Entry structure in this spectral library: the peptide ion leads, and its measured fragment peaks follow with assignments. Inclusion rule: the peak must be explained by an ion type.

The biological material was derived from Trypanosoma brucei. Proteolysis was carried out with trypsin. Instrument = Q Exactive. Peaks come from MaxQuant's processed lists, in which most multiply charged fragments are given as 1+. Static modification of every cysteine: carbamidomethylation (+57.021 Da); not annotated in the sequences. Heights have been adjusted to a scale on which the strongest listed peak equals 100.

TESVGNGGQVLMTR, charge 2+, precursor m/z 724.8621
101.071 6 Imm-Q
102.056 12 Imm-E
175.120 23 y1
203.103 25 a2
226.118 22 SVG-H2O internal
231.098 41 b2
244.130 21 SVG internal
276.167 8 y2
300.119 37 b3-H2O
318.130 22 b3
399.187 9 b4-H2O
407.207 15 y3
520.294 15 y4
619.358 10 y5
804.439 14 y7
861.464 40 y8
929.446 40 b10
975.517 16 y9
1015.492 11 y10-NH3
1032.526 100 y10
1042.526 18 b11
1131.596 15 y11
1218.623 28 y12
Confidence in the match: 99%